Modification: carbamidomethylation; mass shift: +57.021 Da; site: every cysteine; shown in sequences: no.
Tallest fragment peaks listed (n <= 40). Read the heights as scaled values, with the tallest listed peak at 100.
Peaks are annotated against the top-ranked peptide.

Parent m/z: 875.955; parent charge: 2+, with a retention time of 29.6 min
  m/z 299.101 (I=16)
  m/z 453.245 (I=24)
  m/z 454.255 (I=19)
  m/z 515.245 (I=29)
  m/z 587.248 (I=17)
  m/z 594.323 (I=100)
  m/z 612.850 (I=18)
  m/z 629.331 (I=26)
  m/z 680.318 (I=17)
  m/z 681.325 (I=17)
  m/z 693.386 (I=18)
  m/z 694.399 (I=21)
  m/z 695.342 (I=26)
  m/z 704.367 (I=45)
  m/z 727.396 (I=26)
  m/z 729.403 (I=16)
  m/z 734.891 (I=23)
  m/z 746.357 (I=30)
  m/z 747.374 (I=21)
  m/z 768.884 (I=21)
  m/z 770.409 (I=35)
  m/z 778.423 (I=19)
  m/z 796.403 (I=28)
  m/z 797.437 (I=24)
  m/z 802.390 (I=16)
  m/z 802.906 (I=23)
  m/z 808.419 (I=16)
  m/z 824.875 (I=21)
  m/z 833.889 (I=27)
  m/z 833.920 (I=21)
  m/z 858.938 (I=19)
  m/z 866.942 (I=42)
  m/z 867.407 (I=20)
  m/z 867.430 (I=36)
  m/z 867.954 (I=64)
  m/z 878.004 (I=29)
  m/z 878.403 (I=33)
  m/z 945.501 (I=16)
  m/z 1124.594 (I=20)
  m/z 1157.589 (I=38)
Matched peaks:
y10 1157.589
y12^2+ +HI 704.367
y13^2+ +E 768.884
b5 594.323
b6 +V 693.386
b7 +D 808.419
b13^2+ 746.357
b14^2+ +L 802.906
y7-H2O 778.423
precursor-H2O^2+ 866.942
precursor-NH3^2+ 867.430
Peptide call: LTEHIVDFENVGHLK
P(correct): 0.99
Next best: none in contention
PTMs: none; Molecular formula: C79H123N21O24; Theoretical neutral mass: 1749.9050 Da; Intensity explained: 36%; Cleavages seen: 7 of 14; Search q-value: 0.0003; Neutral mass: 1749.895 Da; Order not fixed by the main ion series: L1-T2, H4-I5, F8-H13

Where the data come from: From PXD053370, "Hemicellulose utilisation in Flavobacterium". Derived from Flavobacterium sp. F52. Experimental condition: strain: DSM2064 (UW101); material: whole cells; medium: minimal A medium with xyloglucan. Proteins were proteolysed with trypsin. Spectra were acquired on Orbitrap Fusion.